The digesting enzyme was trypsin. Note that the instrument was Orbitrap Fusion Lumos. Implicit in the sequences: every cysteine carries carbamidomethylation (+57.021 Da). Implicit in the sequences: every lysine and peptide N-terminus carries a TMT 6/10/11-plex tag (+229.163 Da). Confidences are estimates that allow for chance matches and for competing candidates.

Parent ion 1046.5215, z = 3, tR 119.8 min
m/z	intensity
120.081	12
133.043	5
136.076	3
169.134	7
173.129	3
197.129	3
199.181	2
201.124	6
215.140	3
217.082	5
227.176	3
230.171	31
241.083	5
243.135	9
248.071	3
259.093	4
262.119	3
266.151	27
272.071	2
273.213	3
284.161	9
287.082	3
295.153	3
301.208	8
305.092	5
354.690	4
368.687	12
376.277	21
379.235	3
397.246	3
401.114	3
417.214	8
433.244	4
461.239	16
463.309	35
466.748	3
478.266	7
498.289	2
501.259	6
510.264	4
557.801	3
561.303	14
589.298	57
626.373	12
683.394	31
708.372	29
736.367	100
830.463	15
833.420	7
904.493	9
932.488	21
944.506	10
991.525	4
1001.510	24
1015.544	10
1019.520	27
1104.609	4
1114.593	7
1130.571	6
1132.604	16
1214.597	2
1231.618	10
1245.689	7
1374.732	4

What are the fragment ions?
120.081: immonium F, 133.043: immonium C(cam), 136.076: immonium Y, 169.134: internal-PV-CO, 173.129: internal-SL-CO, 197.129: internal-PV, 199.181: internal-LL-CO, 201.124: internal-SL, 215.140: internal-LE-CO, 217.082: internal-TD, 227.176: internal-LL, 230.171: tag ion, 241.083: internal-EE-H2O, 243.135: internal-LE, 248.071: internal-CS, 259.093: internal-EE, 262.119: internal-NF, 266.151: internal-PVS-H2O, 273.213: a1, 284.161: internal-PVS, 287.082: internal-CSG-H2O, 301.208: b1, 305.092: internal-CSG, 376.277: y1, 397.246: internal-PVSL, 433.244: a2, 461.239: b2, 463.309: y2, 561.303: a3, 589.298: b3, 626.373: y3, 683.394: y4, 708.372: a4, 736.367: b4, 830.463: y5, 833.420: b5, 904.493: a6, 932.488: b6, 944.506: y6, 991.525: a7, 1001.510: b7-H2O, 1015.544: y7, 1019.520: b7, 1104.609: a8, 1114.593: b8-H2O, 1130.571: y8, 1132.604: b8, 1214.597: y9-NH3, 1231.618: y9, 1245.689: b9, 1374.732: b10

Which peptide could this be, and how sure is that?
ACQFPVSLLEECSGVTDANFGYSK [very high]

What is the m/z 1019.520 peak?
The peak at m/z 1019.520 belongs to b7, i.e. the first 7 residues (ACQFPVS), charge 1+.